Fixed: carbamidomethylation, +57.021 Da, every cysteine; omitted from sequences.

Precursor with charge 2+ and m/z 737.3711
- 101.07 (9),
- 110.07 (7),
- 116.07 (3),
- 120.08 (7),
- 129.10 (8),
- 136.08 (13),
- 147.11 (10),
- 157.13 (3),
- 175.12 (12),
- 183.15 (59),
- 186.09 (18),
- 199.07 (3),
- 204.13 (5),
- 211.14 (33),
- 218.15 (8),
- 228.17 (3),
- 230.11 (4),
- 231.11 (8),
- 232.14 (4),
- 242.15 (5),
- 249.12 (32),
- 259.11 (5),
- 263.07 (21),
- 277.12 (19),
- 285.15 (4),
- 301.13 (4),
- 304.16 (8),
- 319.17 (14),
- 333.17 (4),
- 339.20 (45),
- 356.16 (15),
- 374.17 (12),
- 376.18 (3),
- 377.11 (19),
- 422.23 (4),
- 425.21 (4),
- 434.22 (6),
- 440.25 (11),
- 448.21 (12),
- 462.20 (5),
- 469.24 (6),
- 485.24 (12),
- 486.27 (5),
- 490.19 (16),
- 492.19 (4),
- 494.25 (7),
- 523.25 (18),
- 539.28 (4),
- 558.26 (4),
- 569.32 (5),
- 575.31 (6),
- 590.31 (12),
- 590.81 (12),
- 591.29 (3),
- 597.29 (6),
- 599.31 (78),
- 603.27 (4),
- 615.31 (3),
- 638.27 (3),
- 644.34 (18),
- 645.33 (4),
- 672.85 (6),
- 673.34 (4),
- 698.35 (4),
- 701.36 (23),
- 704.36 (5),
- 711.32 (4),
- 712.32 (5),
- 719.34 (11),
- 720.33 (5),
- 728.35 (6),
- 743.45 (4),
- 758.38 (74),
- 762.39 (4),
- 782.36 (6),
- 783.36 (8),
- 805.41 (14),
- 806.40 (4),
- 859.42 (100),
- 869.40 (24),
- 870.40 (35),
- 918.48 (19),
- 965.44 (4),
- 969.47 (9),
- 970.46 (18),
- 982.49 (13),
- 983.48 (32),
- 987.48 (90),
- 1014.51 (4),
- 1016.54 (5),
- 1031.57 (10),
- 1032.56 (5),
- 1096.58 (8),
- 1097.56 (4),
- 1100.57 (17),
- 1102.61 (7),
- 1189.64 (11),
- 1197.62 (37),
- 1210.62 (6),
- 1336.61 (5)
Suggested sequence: EFPIQTGGPVESGR, 99%
PTMs: none; Formula: C64H100N18O22; Mass error: +1.1 ppm; Explained intensity: 61%; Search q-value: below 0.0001; Precursor neutral mass: 1472.728 Da; Order not shown by the fragments: P9-V10
Annotation:
| m/z | ion |
|---|---|
| 175.12 | y1 |
| 232.14 | y2 |
| 319.17 | y3 |
| 448.21 | y4 |
| 644.34 | y6 |
| 701.36 | y7 |
| 758.38 | y8 |
| 859.42 | y9 |
| 987.48 | y10 |
| 494.25 | y10^2 |
| 1100.57 | y11 |
| 1197.62 | y12 |
| 599.31 | y12^2 |
| 672.85 | y13^2 |
| 277.12 | b2 |
| 374.17 | b3 |
| 615.31 | b5 |
| 969.47 | y10-H2O |
| 970.46 | y10-NH3 |
| 485.24 | y10-H2O^2 |
| 590.31 | y12-H2O^2 |
| 590.81 | y12-NH3^2 |
| 259.11 | b2-H2O |
| 356.16 | b3-H2O |
| 469.24 | b4-H2O |
| 698.35 | b6-H2O |
| 249.12 | a2 |
| 183.15 | int. PI-CO |
| 211.14 | int. PI |
| 230.11 | int. QT |
| 242.15 | int. IQ |
| 339.20 | int. PIQ |
| 440.25 | int. PIQT |
| 486.27 | int. FPIQ |
| 101.07 | Q immonium |
| 120.08 | F immonium |
Probable second peptide in the scan: M(+15.99)DNLLSANYTDAK [z=2] - y1 147.11, y2 218.15, b2 263.07, y3 333.17, b3 377.11, y4 434.22, b4 490.19, y7 782.36, y8 869.40

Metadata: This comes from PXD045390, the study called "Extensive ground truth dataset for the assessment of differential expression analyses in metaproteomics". Proteins were proteolysed with trypsin. The measurements used Orbitrap Exploris 480 as the mass spectrometer and HCD for fragmentation.